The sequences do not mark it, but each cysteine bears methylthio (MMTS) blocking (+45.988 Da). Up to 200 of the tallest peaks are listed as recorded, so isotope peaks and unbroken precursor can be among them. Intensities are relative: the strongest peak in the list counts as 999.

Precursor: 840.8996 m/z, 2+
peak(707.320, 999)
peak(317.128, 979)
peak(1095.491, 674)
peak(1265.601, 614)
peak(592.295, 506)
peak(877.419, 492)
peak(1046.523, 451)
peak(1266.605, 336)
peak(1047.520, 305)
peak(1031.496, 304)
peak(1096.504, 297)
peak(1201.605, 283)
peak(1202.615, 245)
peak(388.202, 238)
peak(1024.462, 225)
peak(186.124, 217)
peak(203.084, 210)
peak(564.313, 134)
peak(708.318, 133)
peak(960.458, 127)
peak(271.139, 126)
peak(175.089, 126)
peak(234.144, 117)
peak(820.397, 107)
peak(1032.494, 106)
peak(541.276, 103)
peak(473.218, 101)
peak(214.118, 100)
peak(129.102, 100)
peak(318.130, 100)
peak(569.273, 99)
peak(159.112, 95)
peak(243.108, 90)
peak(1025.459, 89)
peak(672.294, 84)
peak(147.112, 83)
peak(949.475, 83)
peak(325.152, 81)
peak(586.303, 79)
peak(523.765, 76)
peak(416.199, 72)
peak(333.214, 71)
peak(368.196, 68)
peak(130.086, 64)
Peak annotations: 129.10 = y1-H2O+, 130.09 = y1-NH3+, 147.11 = y1+, 175.09 = a2+, 186.12 = NV-CO internal, 203.08 = b2+, 214.12 = NV internal, 234.14 = y2+, 271.14 = NVG internal, 317.13 = b3+, 318.13 = b3+ isotope, 333.21 = y3+, 388.20 = a4+, 416.20 = b4+, 473.22 = b5+, 569.27 = b6-NH3+, 586.30 = b6+, 592.30 = y6+, 707.32 = y7+, 708.32 = y7+ isotope, 820.40 = y8+, 877.42 = y9+, 960.46 = y10-CH4SO+, 1024.46 = y10+, 1025.46 = y10+ isotope, 1031.50 = y11-CH4SO+, 1032.49 = y11-CH4SO+ isotope, 1095.49 = y11+, 1096.50 = y11+ isotope, 1201.61 = y13-CH4SO+, 1202.62 = y13-CH4SO+ isotope, 1265.60 = y13+, 1266.61 = y13+ isotope
Peptide call: MANVGIAM(ox)GIN(deam)GSDVSK (prob. 99%)
Modified residues: oxidation on M8 and deamidation on N11 | Precursor error: -0.7 ppm | Backbone bonds with an ion: 13 of 16 | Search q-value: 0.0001 | Observed mass: 1679.785 Da | Stretches of unproven order: M1-A2, G12-D14

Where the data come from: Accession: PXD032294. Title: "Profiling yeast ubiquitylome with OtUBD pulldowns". This sample is of Saccharomyces cerevisiae origin. Conditions of this sample: material: whole cell lysate, affinity pulldown eluate; medium: YPD; time: mid-exponential phase. The sample was digested using trypsin. Tandem mass spectra were obtained on Q Exactive.